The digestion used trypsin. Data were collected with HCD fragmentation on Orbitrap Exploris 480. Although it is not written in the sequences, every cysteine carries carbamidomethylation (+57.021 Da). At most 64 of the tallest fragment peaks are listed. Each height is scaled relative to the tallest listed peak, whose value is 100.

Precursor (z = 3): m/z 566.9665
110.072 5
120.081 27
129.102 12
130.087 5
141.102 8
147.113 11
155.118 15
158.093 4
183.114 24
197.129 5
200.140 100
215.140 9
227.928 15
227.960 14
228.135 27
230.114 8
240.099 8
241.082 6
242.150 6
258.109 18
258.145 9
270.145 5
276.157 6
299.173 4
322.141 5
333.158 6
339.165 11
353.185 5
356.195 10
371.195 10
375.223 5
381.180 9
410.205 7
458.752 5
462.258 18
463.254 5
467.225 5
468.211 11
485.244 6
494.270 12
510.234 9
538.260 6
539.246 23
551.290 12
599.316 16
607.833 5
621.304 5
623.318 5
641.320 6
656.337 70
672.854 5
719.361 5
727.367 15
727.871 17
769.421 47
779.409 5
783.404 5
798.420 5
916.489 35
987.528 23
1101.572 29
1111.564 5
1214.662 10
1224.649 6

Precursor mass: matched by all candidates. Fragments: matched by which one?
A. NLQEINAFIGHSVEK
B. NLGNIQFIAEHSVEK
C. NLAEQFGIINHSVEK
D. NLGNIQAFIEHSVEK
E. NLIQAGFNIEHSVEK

A; NLQEINAFIGHSVEK. Ion matches (b and y): 19 for A, 6 for B, 7 for C, 6 for D and 6 for E.

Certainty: 99%
Peaks accounted for:
imm(H)	110.072
imm(F)	120.081
y1-H2O	129.102
y1-NH3	130.087
y1	147.113
a2	200.140
b2	228.135
int QE-CO	230.114
int QE-H2O	240.099
int LQ	242.150
int QE	258.109
y2-H2O	258.145
y2	276.157
int INA	299.173
int NAF	333.158
b3-NH3	339.165
int LQE-H2O	353.185
b3	356.195
int LQE	371.195
y3	375.223
y8^2+	458.752
y4	462.258
b4-H2O	467.225
b4-NH3	468.211
b4	485.244
y9^2+	494.270
y10^2+	551.290
y5	599.316
y11^2+	607.833
y6	656.337
y13-NH3^2+	727.871
y7	769.421
b7	783.404
y8	916.489
y9	987.528
y10	1101.572
y11	1214.662